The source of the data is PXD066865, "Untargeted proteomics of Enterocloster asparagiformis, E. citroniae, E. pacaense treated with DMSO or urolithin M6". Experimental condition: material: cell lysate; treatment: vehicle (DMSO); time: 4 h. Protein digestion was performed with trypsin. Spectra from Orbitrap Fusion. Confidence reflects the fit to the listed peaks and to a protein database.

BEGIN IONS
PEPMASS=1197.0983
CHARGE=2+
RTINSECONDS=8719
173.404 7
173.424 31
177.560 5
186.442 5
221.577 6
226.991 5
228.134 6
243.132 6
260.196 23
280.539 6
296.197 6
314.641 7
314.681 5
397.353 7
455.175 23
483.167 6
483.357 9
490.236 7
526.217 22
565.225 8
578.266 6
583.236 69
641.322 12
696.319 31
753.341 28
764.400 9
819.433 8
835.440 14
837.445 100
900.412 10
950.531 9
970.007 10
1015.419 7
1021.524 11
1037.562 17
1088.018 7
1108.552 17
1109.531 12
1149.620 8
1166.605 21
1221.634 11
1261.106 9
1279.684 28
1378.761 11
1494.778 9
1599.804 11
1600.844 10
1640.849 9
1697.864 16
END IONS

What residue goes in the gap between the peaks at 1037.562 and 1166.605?
With a residue mass of 129.043, glutamate (E) matches the gap of 129.043.

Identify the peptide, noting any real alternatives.
[Gln->pyro-Glu]-QVEDAGLGFDVIESIPVHEDIK
Confidence: 0.99

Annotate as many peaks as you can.
228.134 = internal GLG, 243.132 = internal IE, 260.196 = y2, 455.175 = b4, 526.217 = b5, 565.225 = b6-H2O, 583.236 = b6, 641.322 = y5, 696.319 = b7, 753.341 = b8, 819.433 = y7-H2O, 837.445 = y7, 900.412 = b9, 950.531 = y8, 970.007 = y18++, 1015.419 = b10, 1037.562 = y9, 1166.605 = y10, 1279.684 = y11, 1378.761 = y12, 1640.849 = y14, 1697.864 = y15

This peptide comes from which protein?
Mannonate dehydratase (uxuA, C0D571, [Clostridium] asparagiforme), residues 94 to 115 (not unique: other genes encoding it, 1).

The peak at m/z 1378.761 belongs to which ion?
m/z 1378.761 represents y12, namely the last 12 residues (VIESIPVHEDIK), charge 1+.

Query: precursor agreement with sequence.
From the calculated m/z, 1197.0972, an error of +0.9 ppm follows.

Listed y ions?
y2, y5, y7, y8, y9, y10, y11, y12, y14, y15 and y18.